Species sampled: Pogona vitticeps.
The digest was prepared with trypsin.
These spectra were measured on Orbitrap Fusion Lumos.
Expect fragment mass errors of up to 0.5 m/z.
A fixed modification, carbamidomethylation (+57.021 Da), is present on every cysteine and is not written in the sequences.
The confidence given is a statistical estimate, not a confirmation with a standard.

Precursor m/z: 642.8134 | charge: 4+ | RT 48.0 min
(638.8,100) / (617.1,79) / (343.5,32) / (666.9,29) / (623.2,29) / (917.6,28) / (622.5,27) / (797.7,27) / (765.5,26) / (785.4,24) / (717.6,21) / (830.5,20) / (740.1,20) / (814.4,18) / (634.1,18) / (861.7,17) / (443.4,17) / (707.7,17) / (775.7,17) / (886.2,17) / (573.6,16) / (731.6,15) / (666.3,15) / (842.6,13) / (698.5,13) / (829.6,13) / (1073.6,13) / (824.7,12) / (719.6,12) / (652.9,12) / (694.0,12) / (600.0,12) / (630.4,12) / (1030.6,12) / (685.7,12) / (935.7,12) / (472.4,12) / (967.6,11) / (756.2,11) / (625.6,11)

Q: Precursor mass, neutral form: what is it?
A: The m/z less the proton mass (1.00728), all multiplied by 4, is 2567.224 Da.

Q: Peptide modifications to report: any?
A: Yes, the peptide bears oxidation on M11.

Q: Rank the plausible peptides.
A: QSGSFKVLQDM[+15.9949]VSEESDGRPVTR, confident

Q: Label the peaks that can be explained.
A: y_6^2 at 343.5 | y_4 at 472.4 | y_11^2 at 617.1 | y_12^2 at 666.3 | y_13^2 at 740.1 | y_21^3 at 785.4 | y_14^2 at 797.7 | y_22^3 at 814.4 | b_8-NH3 at 830.5 | y_15^2 at 861.7 | y_17^2 at 967.6 | b_10-NH3 at 1073.6

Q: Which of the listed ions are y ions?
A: y4, y6, y11, y12, y13, y14, y15, y17, y21 and y22.

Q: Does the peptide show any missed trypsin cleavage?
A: 1, after K6.